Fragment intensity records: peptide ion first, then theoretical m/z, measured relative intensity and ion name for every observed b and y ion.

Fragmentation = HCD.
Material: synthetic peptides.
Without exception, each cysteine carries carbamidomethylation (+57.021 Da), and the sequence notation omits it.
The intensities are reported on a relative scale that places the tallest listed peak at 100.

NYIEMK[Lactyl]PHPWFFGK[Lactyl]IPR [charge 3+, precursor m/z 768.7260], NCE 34
175.119 [7] (y1),
272.172 [9] (y2),
278.114 [25] (b2),
385.256 [3] (y3),
391.198 [15] (b3),
520.240 [2] (b4),
610.335 [5] (y9++),
642.393 [8] (y5),
678.864 [6] (y10++),
727.391 [11] (y11++),
789.462 [10] (y6),
827.449 [5] (y12++),
892.969 [9] (y13++),
936.530 [15] (y7),
957.490 [13] (y14++),
1014.032 [17] (y15++),
1122.609 [10] (y8),
1219.662 [100] (y9),
1356.721 [8] (y10),
1453.774 [33] (y11)

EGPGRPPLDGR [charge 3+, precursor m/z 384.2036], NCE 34
175.119 [23] (y1),
187.071 [1] (b2),
232.140 [100] (y2),
279.156 [6] (y5++),
327.682 [12] (y6++),
347.167 [36] (y3),
405.733 [7] (y7++),
434.243 [76] (y8++),
460.251 [11] (y4),
482.770 [19] (y9++),
511.281 [5] (y10++),
557.304 [24] (y5),
654.357 [40] (y6)

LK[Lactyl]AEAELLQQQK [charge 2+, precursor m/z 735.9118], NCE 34
147.113 [15] (y1),
275.171 [11] (y2),
314.207 [90] (b2),
385.245 [34] (b3),
403.230 [21] (y3),
531.289 [29] (y4),
644.373 [31] (y5),
757.457 [25] (y6),
827.451 [12] (b7),
886.499 [22] (y7),
957.536 [38] (y8),
1086.579 [37] (y9),
1157.616 [100] (y10)